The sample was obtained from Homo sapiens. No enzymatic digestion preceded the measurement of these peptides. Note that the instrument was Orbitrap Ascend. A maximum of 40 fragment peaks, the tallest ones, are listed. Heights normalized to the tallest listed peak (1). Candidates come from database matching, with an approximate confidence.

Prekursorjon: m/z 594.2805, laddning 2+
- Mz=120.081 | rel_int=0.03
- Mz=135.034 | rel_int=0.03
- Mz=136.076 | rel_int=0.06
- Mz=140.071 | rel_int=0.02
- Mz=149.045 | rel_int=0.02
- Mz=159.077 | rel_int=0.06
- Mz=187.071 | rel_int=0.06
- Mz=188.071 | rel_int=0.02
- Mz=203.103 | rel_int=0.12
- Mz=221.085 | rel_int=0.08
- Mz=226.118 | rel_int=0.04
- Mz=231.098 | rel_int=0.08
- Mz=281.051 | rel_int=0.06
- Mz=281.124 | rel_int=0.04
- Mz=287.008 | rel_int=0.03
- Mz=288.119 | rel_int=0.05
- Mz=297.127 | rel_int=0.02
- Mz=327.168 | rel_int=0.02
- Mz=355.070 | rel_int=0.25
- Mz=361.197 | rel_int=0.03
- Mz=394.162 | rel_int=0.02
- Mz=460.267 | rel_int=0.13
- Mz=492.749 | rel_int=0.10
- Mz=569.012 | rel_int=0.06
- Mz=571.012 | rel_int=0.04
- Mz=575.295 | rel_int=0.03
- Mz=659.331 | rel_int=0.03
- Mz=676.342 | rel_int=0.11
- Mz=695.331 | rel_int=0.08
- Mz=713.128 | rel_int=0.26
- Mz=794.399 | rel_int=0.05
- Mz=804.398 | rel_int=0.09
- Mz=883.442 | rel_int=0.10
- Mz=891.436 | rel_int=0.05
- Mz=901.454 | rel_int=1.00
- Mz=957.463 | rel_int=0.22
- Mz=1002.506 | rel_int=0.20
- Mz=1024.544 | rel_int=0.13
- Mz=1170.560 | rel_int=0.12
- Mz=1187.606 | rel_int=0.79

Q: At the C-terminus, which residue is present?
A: M (methionine).

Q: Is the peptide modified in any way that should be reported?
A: No, there is none to report.

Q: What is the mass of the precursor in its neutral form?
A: In daltons, 1186.546, from (m/z − 1.00728) × 2.

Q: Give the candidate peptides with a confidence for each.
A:
#1 TEYVNRQFM, 99%

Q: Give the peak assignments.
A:
297.127 → y2
695.331 → y5
794.399 → y6
957.463 → y7
231.098 → b2
394.162 → b3
891.436 → b7
203.103 → a2
120.081 → imm F
136.076 → imm Y
Looks chimeric with: GETPQTDVRW/2 at m/z 594.79, with b2 187.071, b3 288.119, y2 361.197, y3 460.267, y4 575.295, y5 676.342, y6 804.398, y7 901.454, y8 1002.506